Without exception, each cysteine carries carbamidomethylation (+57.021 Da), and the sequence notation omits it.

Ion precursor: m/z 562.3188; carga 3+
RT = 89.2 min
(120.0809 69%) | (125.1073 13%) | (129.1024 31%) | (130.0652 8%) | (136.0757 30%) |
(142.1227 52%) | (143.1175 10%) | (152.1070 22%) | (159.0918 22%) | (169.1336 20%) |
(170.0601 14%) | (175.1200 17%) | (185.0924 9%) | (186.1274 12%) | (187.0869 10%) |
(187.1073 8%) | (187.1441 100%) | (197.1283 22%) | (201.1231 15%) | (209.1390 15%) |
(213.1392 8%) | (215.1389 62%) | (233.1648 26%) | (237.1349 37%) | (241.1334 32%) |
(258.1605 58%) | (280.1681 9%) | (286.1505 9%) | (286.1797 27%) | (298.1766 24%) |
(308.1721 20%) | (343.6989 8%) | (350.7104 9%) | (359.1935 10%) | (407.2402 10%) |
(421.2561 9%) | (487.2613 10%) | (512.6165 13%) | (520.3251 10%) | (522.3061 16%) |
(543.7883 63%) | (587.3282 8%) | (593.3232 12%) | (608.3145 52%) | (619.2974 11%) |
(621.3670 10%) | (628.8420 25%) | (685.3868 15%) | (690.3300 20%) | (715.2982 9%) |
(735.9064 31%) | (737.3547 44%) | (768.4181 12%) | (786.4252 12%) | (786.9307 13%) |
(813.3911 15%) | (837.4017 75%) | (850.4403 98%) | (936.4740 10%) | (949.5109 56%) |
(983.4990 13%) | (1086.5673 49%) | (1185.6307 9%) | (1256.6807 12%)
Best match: LTTIAVHVLEGTQFR [confident]
Precursor error: +2.2 ppm | Bond coverage: 11 of 14 | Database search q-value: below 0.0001 | Species: Nematostella vectensis | Observed mass: 1683.935 Da
Fragment annotation: 187.1441: a2, 850.4403: y7, 120.0809: imm. F, 543.7883: y9++, 215.1389: b2, 949.5109: y8, 608.3145: y5, 1086.5673: y9, 737.3547: y6, 237.1349: internal VH, 735.9064: y13++, 628.8420: y11++, 298.1766: b3-H2O, 197.1283: b2-H2O, 308.1721: internal AVH, 175.1200: y1, 209.1390: internal VH-CO, 685.3868: y12++, 786.9307: y14++ iso1, 1256.6807: y11, 786.4252: y14++, 593.3232: y10++, 407.2402: internal AVHV, 421.2561: internal IAVH, 1185.6307: y10

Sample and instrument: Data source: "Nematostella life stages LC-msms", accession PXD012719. The sample material stems from Nematostella vectensis. Protease for the digest: trypsin. Acquisition: HCD on Q Exactive.